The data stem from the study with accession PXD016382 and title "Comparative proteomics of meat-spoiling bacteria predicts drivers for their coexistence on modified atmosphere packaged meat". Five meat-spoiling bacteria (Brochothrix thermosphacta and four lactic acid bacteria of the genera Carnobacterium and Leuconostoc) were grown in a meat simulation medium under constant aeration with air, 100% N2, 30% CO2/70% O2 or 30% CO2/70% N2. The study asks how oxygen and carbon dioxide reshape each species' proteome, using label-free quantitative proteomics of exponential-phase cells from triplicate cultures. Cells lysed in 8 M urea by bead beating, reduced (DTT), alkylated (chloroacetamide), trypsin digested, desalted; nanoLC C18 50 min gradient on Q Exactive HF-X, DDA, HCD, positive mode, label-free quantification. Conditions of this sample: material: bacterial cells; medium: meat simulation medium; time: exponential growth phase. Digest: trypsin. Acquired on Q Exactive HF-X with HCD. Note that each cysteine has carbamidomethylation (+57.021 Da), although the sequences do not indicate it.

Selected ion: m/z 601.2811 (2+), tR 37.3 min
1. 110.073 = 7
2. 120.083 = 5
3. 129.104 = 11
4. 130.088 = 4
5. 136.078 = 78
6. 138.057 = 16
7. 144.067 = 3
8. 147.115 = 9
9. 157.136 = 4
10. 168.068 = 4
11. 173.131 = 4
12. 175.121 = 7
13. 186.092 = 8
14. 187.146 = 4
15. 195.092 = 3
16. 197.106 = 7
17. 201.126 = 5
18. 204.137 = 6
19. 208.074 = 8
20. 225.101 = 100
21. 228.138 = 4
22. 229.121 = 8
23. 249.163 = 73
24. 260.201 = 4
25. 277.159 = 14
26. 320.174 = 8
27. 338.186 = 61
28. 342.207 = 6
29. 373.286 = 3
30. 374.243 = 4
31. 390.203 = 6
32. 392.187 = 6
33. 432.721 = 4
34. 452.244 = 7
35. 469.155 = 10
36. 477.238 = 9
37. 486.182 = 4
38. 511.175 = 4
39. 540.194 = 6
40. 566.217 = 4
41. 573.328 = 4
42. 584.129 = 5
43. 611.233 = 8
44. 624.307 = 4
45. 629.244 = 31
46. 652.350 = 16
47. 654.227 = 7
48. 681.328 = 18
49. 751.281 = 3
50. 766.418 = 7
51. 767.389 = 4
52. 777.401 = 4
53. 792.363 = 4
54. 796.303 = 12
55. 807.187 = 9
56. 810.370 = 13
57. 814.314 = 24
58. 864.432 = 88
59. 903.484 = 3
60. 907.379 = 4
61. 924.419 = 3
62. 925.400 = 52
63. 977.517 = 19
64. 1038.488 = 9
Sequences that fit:
#1 YLN[+0.9840]EGFSGGEK - very strong, 99%
Modified residues: deamidation on N3
Theoretical neutral mass: 1200.5299 Da
Mass error: +14.8 ppm
Matched intensity: 35%
Backbone bonds with an ion: 8 of 10
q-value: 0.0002
Neutral mass: 1200.548 Da
Order not shown by the fragments: G8-E10
Peak identities: 120.083 is Imm-F, 129.104 is y(1)-H2O, 130.088 is y(1)-NH3, 136.078 is Imm-Y, 147.115 is y(1), 249.163 is a(2), 277.159 is b(2), 390.203 is y(4), 392.187 is b(3), 477.238 is y(5), 624.307 is y(6), 681.328 is y(7), 792.363 is y(8)-H2O, 810.370 is y(8), 925.400 is y(9), 1038.488 is y(10)